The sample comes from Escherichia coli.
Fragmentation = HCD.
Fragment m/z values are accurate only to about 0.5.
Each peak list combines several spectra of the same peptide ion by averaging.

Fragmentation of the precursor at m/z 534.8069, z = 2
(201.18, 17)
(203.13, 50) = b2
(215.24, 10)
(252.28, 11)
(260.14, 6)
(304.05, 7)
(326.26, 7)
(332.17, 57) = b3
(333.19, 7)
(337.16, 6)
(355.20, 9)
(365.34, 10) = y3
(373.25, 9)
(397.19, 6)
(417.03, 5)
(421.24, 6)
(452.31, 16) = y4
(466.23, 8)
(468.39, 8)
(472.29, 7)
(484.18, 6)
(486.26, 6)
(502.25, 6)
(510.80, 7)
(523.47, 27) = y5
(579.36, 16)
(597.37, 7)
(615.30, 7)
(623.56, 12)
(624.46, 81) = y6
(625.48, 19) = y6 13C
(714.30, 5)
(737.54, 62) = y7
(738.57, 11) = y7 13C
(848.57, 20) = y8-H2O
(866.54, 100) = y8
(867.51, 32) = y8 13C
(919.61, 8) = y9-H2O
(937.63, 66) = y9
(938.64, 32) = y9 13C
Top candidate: MAEITASL[Label:13C(6)]VK - near certain, 99%
Chemical formula: C40[13C]6H83N11O15S; Calculated monoisotopic mass: 1067.5992 Da; Explained intensity: 74%; Protein's organism: Escherichia coli; Residues whose order the peaks leave open: L8-K10